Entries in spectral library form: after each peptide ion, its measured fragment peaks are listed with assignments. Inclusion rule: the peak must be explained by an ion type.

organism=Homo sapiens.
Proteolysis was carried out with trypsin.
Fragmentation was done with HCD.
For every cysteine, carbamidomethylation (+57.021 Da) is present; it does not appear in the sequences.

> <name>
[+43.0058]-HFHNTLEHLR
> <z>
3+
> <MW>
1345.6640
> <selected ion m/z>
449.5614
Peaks
* 181.072=18 <b1>
* 213.134=25 <y3(2+)>
* 251.150=4 <internal HL>
* 252.108=8 <internal HN>
* 257.139=13 <internal FH-CO>
* 268.650=6 <y4-H2O(2+)>
* 281.611=16 <b4-NH3(2+)>
* 285.134=32 <internal FH>
* 288.203=25 <y2>
* 290.125=10 <b4(2+)>
* 328.140=6 <b2>
* 331.642=7 <b5-H2O(2+)>
* 332.134=17 <b5-NH3(2+)>
* 340.648=9 <b5(2+)>
* 384.722=4 <y6(2+)>
* 408.236=4 <y3-NH3>
* 425.261=69 <y3>
* 441.741=4 <y7(2+)>
* 443.885=19 <precursor-NH3(3+)>
* 501.762=9 <y8-NH3(2+)>
* 510.270=19 <y8(2+)>
* 536.295=12 <y4-H2O>
* 554.303=100 <y4>
* 562.215=11 <b4-NH3>
* 583.806=7 <y9(2+)>
* 663.265=11 <b5-NH3>
* 667.387=50 <y5>
* 680.294=4 <b5>
* 768.435=22 <y6>
* 865.459=4 <y7-NH3>
* 882.477=36 <y7>
Match probability: 99%

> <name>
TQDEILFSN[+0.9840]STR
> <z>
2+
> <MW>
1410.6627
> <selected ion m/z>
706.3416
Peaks
* 120.081=18 <imm. F>
* 175.120=22 <y1>
* 207.113=7 <internal FS-CO>
* 212.104=6 <b2-H2O>
* 230.115=45 <b2>
* 235.107=37 <internal FS>
* 244.094=5 <internal QD>
* 245.078=15 <internal DE>
* 327.131=7 <b3-H2O>
* 345.141=31 <b3>
* 358.163=13 <internal DEI>
* 363.199=42 <y3>
* 456.175=12 <b4-H2O>
* 474.187=18 <b4>
* 478.230=13 <y4>
* 565.261=47 <y5>
* 712.330=81 <y6>
* 807.398=6 <y7-H2O>
* 825.413=100 <y7>
* 938.494=44 <y8>
* 1067.541=31 <y9>
* 1182.567=59 <y10>
Match probability: 99%

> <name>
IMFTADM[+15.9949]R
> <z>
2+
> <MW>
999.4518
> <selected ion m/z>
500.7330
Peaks
* 120.081=20 <imm. F>
* 158.093=1 <y1-NH3>
* 175.119=6 <y1>
* 217.137=92 <a2>
* 221.128=3 <internal FT-CO>
* 245.132=28 <b2>
* 249.124=3 <internal FT>
* 251.121=9 <internal MF-CO>
* 258.156=43 <y2-CH4SO>
* 279.115=2 <internal MF>
* 322.154=29 <y2>
* 369.662=2 <y6-H2O(2+)>
* 373.185=3 <y3-CH4SO>
* 378.669=2 <y6(2+)>
* 437.180=3 <y3>
* 444.219=9 <y4-CH4SO>
* 508.217=19 <y4>
* 545.267=27 <y5-CH4SO>
* 609.265=34 <y5>
* 692.336=100 <y6-CH4SO>
* 738.324=3 <y6-H2O>
* 756.332=69 <y6>
* 823.375=24 <y7-CH4SO>
* 887.374=16 <y7>
Match probability: 99%